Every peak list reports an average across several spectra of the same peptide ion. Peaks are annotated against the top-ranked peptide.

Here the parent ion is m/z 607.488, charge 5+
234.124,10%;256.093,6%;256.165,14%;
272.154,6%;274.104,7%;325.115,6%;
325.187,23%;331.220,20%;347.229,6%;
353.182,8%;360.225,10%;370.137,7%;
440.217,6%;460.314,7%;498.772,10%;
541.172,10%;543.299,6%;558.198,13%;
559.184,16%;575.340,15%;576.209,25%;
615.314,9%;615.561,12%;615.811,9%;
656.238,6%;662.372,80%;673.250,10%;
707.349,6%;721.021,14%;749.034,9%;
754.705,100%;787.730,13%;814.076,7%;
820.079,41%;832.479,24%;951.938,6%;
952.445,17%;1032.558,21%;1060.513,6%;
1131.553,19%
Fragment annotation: y3 +SLK (347.229), y4 +L (460.314), y5 +D (575.340), y6 +S (662.372), y8 +GL (832.479), y10 +EA (1032.558)
Putative peptide: AGINYTTFFDN(deam)GFN(deam)DHGKEAGLSDLSLK
Probability: 0.60
Also possible: AGIN(deam)YTTFFDN(deam)GFNDHGKEAGLSDLSLK (prob. 0.25); AGIN(deam)YTTFFDNGFN(deam)DHGKEAGLSDLSLK (prob. 0.05)

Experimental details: Sample from Escherichia coli. Method used for fragmentation: HCD.